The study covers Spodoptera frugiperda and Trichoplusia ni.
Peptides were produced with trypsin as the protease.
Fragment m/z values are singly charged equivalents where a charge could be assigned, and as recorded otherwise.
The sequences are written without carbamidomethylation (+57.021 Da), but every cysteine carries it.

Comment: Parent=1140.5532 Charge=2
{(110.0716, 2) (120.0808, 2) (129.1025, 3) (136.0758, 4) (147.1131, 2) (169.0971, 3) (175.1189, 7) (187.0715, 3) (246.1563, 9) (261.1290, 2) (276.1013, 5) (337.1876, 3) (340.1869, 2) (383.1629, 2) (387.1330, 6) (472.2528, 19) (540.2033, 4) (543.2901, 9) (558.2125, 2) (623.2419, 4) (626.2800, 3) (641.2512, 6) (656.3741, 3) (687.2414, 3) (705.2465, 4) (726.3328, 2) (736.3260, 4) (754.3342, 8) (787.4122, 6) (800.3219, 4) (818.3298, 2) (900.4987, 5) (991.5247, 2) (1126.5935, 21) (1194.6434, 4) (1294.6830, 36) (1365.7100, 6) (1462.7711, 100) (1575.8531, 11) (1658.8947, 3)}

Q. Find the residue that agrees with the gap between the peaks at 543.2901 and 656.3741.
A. The spacing of 113.0840 matches leucine or isoleucine (L/I), whose residue mass is 113.0841.

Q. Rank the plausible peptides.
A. GGGEEGAM(ox)LPAPAPEIMLAPEAR (confidence 0.99)

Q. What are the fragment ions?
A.
mz,ion
169.0971,internal PA
175.1189,y1
187.0715,internal GE
246.1563,y2
261.1290,internal M(ox)L
276.1013,internal GAM(ox)
337.1876,internal PAPA
340.1869,internal PEI
472.2528,y4
540.2033,b7-18
543.2901,y5
558.2125,b7
641.2512,b8-64
656.3741,y6
687.2414,b8-18
705.2465,b8
754.3342,b9-64
787.4122,y7
800.3219,b9-18
818.3298,b9
900.4987,y8
1126.5935,y10
1294.6830,y12
1365.7100,y13
1462.7711,y14
1575.8531,y15
1658.8947,y16-64

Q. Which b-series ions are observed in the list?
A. b7, b8 and b9.

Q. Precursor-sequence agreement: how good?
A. The error is -0.3 ppm, given a calculated m/z of 1140.5536.

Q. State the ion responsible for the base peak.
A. At m/z 1462.7711 the ion is y14, which denotes the last 14 residues (PAPAPEIMLAPEAR), charge 1+.